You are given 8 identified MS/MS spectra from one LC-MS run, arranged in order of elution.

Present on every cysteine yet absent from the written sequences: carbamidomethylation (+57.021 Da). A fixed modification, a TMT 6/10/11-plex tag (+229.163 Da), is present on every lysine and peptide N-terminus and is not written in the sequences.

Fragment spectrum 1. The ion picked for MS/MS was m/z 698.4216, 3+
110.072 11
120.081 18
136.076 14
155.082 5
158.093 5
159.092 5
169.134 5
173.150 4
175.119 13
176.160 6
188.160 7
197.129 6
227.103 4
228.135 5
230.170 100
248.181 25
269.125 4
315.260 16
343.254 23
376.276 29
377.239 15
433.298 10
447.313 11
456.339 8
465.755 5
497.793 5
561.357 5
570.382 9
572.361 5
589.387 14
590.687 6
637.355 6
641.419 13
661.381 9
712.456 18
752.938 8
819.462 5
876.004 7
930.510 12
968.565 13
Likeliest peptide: ILNAAPVVRPEDNVK
Certainty: firm
Molecular formula: C88[13C]8H163N23[15N]2O26
Species: Synechococcus elongatus
Measured neutral mass: 2092.243 Da
Interpreted peaks: cleaved tag (230.170) | a1 (315.260) | b1 (343.254) | y1 (376.276) | b2 (456.339) | y6 2+ (465.755) | b3 (570.382) | y3-NH3 (572.361) | y3 (589.387) | b4 (641.419) | b5 (712.456) | b12 2+ (752.938) | y13 2+ (819.462) | y14 2+ (876.004) | y6 (930.510)

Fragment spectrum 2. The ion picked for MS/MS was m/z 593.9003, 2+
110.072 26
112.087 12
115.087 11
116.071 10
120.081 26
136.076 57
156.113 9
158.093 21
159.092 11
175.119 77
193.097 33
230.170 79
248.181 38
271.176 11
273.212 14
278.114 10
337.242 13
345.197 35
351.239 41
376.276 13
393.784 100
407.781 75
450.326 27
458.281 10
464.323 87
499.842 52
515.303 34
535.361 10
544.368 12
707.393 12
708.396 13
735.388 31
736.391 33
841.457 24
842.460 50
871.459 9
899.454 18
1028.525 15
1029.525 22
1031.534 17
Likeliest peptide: KNILAAV
Certainty: good
Molecular formula: C49[13C]8H101N11[15N]2O13
Measured neutral mass: 1185.786 Da
Interpreted peaks: cleaved tag (230.170) | b4 2+ (464.323) | b5 2+ (499.842) | b6 2+ (535.361)

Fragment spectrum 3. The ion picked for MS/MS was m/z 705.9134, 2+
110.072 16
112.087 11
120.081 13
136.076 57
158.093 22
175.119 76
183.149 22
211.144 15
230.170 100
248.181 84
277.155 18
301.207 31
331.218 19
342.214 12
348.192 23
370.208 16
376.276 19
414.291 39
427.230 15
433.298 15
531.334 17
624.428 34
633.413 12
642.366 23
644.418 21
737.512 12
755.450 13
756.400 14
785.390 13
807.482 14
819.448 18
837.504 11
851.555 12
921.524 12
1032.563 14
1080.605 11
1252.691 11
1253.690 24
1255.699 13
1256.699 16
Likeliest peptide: TLSLYNTLTR
Certainty: firm
Molecular formula: C60[13C]4H108N15[15N]O19
Species: Synechococcus elongatus
Measured neutral mass: 1409.812 Da
Interpreted peaks: immonium R-NH3 (112.087) | immonium Y (136.076) | y1-NH3 (158.093) | y1 (175.119) | cleaved tag (230.170) | b1 (331.218) | b3 (531.334) | b4 (644.418) | b5 (807.482) | b6 (921.524) | y9 (1080.605)

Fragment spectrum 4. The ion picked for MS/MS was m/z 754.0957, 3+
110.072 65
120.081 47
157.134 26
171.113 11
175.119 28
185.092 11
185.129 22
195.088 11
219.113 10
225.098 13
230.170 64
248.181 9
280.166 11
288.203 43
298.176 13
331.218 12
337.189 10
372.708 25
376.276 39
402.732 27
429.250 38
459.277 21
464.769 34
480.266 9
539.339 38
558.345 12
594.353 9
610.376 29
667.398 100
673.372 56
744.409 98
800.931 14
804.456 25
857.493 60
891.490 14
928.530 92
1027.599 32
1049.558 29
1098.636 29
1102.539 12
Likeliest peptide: TQVDALAVAIGTSHGAYK
Certainty: firm
Molecular formula: C95[13C]8H168N24[15N]2O30
Species: Synechococcus elongatus
Measured neutral mass: 2259.265 Da
Interpreted peaks: immonium H (110.072) | internal AL-CO (157.134) | internal AV (171.113) | internal AL (185.129) | internal HG (195.088) | internal SH (225.098) | cleaved tag (230.170) | b1 (331.218) | y1 (376.276) | y5 2+ (402.732) | b2 (459.277) | y2 (539.339) | b3 (558.345) | y3 (610.376) | y4 (667.398) | b4 (673.372) | b5 (744.409) | y5 (804.456) | b6 (857.493) | y6 (891.490) | b7 (928.530) | b8 (1027.599) | y8 (1049.558) | b9 (1098.636)

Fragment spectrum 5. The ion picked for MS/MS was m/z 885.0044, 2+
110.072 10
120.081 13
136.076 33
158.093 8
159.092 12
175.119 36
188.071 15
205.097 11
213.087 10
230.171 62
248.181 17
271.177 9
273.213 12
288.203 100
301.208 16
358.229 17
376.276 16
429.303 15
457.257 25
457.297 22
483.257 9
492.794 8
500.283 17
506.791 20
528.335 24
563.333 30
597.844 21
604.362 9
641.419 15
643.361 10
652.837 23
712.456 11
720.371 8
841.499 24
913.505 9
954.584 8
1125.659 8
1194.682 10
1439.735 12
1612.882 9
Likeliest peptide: AGVALAEIVSEPDLR
Certainty: firm
Molecular formula: C75[13C]4H134N19[15N]O25
Measured neutral mass: 1767.994 Da
Interpreted peaks: y1-NH3 (158.093) | y1 (175.119) | internal PD (213.087) | cleaved tag (230.171) | y2-NH3 (271.177) | a1 (273.213) | y2 (288.203) | b1 (301.208) | b2 (358.229) | a3 (429.303) | b3 (457.297) | y4-NH3 (483.257) | y4 (500.283) | b4 (528.335) | b5 (641.419) | b6 (712.456) | b7 (841.499) | b8 (954.584)

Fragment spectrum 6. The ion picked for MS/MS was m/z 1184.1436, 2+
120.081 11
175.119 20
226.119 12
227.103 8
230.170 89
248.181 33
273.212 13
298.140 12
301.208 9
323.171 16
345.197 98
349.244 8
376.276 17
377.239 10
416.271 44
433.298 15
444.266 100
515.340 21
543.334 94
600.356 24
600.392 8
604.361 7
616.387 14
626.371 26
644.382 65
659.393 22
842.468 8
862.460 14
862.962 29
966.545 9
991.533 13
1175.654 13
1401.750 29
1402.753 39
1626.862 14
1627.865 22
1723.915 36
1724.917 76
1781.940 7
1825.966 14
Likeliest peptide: DVVTPPQPEAIAAFQQLGTR
Certainty: good
Molecular formula: C103[13C]4H172N27[15N]O32
Species: Synechococcus elongatus
Measured neutral mass: 2366.273 Da
Interpreted peaks: immonium F (120.081) | y1 (175.119) | internal PQ (226.119) | internal PE (227.103) | cleaved tag (230.170) | internal PEA (298.140) | internal PPQ (323.171) | b1 (345.197) | a2 (416.271) | b2 (444.266) | a3 (515.340) | b3 (543.334) | a4 (616.387) | b4-H2O (626.371) | b4 (644.382) | y16 2+ (862.460) | y16 2+ iso1 (862.962) | b7 (966.545) | y9 (991.533) | y11 (1175.654) | y13 (1401.750) | y13 iso1 (1402.753) | y15 (1626.862) | y15 iso1 (1627.865) | y16 (1723.915)

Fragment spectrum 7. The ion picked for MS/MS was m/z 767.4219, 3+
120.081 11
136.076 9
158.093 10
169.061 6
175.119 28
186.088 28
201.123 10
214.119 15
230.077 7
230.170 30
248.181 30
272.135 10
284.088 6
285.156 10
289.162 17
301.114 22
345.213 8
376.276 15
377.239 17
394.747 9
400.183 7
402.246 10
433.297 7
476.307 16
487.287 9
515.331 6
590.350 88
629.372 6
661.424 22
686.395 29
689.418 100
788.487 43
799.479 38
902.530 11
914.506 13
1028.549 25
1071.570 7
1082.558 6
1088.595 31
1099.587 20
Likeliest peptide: FVNVVNADLANDLGNLLNR
Certainty: firm
Molecular formula: C98[13C]4H167N28[15N]O31
Species: Synechococcus elongatus
Measured neutral mass: 2299.244 Da
Interpreted peaks: immonium F (120.081) | y1-NH3 (158.093) | y1 (175.119) | internal NA (186.088) | internal VN (214.119) | internal ND (230.077) | cleaved tag (230.170) | y2-NH3 (272.135) | internal VNA (285.156) | y2 (289.162) | internal NAD (301.114) | b1 (377.239) | internal VNAD (400.183) | y3 (402.246) | b2 (476.307) | y4 (515.331) | b3 (590.350) | y5 (629.372) | a4 (661.424) | y6 (686.395) | b4 (689.418) | b5 (788.487) | y7 (799.479) | b6 (902.530) | y8 (914.506) | y9 (1028.549) | b8-NH3 (1071.570) | y10-NH3 (1082.558) | b8 (1088.595) | y10 (1099.587)

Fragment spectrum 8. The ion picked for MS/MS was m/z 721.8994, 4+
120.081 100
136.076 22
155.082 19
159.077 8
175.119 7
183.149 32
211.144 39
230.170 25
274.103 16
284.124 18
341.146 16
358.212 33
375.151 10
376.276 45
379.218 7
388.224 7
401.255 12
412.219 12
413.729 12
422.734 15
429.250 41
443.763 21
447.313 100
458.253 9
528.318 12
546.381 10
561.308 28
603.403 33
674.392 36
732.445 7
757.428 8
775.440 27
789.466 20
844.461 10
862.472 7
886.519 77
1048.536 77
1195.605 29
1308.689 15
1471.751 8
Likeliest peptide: ETTLTSADFIYPLFAVPGEGVAK
Certainty: firm
Molecular formula: C129[13C]8H212N26[15N]2O39
Species: Synechococcus elongatus
Measured neutral mass: 2883.568 Da
Interpreted peaks: immonium F (120.081) | immonium Y (136.076) | internal PG (155.082) | internal SA (159.077) | internal PL-CO (183.149) | internal PL (211.144) | cleaved tag (230.170) | internal SAD (274.103) | internal PGE (284.124) | internal PGEG (341.146) | y5-NH3 2+ (358.212) | internal TSAD (375.151) | y1 (376.276) | internal PLFA (429.250) | y7 2+ (443.763) | y2 (447.313) | internal PLFAV (528.318) | y3 (546.381) | b3 (561.308) | y4 (603.403) | b4 (674.392) | y5 (732.445) | b5-H2O (757.428) | b5 (775.440) | y6 (789.466) | b6-H2O (844.461) | b6 (862.472) | y7 (886.519) | b8 (1048.536) | b9 (1195.605) | b10 (1308.689) | b11 (1471.751)

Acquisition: Sample origin: Synechococcus elongatus PCC 7942 = FACHB-805. Sample details: strain: PCC 7942. enzyme=trypsin. The instrument in this experiment was Q Exactive HF.